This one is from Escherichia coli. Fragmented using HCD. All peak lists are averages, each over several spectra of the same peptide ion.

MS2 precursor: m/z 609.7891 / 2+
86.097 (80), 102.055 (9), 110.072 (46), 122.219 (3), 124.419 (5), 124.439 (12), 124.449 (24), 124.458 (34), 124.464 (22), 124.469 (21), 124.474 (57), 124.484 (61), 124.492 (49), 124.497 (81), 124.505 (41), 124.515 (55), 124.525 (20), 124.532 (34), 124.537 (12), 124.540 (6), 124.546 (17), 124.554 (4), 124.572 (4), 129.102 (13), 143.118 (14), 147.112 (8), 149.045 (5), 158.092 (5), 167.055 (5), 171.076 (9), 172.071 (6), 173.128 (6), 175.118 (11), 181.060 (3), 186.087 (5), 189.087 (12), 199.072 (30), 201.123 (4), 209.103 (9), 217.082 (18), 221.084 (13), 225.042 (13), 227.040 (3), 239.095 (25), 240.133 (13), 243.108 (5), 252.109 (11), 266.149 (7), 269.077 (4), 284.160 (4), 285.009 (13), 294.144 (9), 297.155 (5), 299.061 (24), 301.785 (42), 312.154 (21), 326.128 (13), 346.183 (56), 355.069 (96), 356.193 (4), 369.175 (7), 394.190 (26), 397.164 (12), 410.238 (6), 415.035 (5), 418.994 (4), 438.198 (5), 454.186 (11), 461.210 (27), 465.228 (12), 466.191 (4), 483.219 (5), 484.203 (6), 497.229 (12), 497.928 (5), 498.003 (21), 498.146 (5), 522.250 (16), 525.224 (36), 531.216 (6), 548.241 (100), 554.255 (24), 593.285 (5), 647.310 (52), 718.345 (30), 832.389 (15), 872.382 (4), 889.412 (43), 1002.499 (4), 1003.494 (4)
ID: ESLGNAVSN(+0.98)GNR [0.99]
Intensity explained: 33% | Bonds covered: 9 of 11 | Order taken from the database: E1-S2, G10-N11
Assigned peaks:
m/z 175.12: y1
m/z 346.18: y3
m/z 461.21: y4
m/z 548.24: y5
m/z 647.31: y6
m/z 718.35: y7
m/z 832.39: y8
m/z 889.41: y9
m/z 1002.50: y10
m/z 217.08: b2
m/z 158.09: y1-NH3
m/z 531.22: y5-NH3
m/z 872.38: y9-NH3
m/z 199.07: b2-H2O
m/z 312.15: b3-H2O
m/z 369.18: b4-H2O
m/z 483.22: b5-H2O
m/z 484.20: b5-NH3
m/z 554.26: b6-H2O
m/z 102.06: a1
m/z 189.09: a2
m/z 243.11: internal GNA
m/z 356.19: internal LGNA
m/z 86.10: immonium L/I
m/z 1003.49: y10 isotope